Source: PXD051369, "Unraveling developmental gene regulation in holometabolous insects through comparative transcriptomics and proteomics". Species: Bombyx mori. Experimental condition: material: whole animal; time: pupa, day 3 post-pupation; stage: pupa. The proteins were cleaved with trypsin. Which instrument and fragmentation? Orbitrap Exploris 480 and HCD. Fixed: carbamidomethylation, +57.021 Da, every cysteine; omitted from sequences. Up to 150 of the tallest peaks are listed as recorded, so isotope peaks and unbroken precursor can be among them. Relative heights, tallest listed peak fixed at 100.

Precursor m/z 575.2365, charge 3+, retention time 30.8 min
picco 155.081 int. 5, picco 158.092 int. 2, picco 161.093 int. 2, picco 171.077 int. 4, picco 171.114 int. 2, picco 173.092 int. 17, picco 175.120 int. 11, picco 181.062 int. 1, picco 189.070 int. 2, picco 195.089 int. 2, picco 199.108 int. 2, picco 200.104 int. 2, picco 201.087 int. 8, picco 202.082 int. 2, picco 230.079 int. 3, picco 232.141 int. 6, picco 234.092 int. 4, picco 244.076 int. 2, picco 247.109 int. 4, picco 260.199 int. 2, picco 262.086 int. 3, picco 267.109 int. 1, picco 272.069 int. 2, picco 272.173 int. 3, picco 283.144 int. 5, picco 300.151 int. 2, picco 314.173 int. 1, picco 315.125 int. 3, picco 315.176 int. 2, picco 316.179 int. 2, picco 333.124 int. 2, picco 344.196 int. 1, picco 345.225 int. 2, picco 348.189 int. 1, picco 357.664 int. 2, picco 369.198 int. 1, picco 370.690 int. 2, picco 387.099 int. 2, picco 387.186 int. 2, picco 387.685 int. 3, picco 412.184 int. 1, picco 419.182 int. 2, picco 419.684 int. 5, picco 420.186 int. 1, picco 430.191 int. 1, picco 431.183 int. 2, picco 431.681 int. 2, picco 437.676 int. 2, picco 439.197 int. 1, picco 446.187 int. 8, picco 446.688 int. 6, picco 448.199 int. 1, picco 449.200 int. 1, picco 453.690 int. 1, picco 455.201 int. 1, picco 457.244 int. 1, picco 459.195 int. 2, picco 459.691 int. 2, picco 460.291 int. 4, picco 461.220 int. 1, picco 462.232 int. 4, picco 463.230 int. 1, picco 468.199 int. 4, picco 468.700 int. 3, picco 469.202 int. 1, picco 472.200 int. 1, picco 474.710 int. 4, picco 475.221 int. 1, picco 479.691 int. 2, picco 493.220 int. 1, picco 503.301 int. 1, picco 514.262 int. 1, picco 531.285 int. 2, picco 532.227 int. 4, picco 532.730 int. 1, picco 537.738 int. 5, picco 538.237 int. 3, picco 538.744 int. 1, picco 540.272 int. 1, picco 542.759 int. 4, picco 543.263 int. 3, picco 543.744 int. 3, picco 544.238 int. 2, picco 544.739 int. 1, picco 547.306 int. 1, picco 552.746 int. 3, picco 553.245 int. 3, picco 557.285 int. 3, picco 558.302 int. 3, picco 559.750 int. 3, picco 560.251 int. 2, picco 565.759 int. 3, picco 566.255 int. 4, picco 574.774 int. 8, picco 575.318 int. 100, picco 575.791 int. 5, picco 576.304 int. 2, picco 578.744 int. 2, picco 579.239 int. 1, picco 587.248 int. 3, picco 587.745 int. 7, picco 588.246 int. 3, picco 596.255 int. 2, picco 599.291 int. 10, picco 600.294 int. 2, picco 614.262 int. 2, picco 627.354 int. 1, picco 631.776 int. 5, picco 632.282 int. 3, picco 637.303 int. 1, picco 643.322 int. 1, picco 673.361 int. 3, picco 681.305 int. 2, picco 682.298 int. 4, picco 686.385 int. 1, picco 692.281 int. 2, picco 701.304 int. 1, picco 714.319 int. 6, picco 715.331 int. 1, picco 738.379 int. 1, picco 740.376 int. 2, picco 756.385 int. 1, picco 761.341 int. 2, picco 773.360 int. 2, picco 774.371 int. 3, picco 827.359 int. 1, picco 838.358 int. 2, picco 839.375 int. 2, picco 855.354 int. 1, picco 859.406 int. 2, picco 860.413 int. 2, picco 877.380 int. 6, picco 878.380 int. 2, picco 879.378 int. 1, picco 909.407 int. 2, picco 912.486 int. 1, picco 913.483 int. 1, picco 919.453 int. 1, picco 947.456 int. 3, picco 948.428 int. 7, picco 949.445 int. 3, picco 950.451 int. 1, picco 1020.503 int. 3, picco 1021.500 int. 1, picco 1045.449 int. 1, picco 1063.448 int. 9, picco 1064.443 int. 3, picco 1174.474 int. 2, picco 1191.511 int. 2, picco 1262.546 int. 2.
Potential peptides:
1) AECTAQDAYDHTEGR [99%]
Molecular formula: C68H102N22O29S
Calculated monoisotopic mass: 1722.6904 Da
Precursor mass error: -1.6 ppm
Explained intensity: 31%
Source protein: Malic enzyme (A0A8R2LVZ3)
Observed mass: 1722.688 Da
Matched peaks:
158.092	y1-NH3
173.092	a2
175.120	y1
200.104	internal AQ
201.087	b2
232.141	y2
234.092	internal CT-CO
244.076	internal CT-H2O
262.086	internal CT
300.151	y5^2+
333.124	a3
357.664	y6^2+
430.191	y7-H2O^2+
439.197	y7^2+
455.201	y12^3+
462.232	y4
474.710	y8^2+
532.227	y9^2+
532.730	y9^2+ M+1
587.248	y10-H2O^2+
587.745	y10-NH3^2+
588.246	y10-NH3^2+ M+1
596.255	y10^2+
599.291	y5
600.294	y5 M+1
631.776	y11^2+
632.282	y11^2+ M+1
682.298	y12^2+
714.319	y6
877.380	y7
878.380	y7 M+1
879.378	y7 M+2
948.428	y8
1063.448	y9
1064.443	y9 M+1
1174.474	y10-NH3
1191.511	y10
1262.546	y11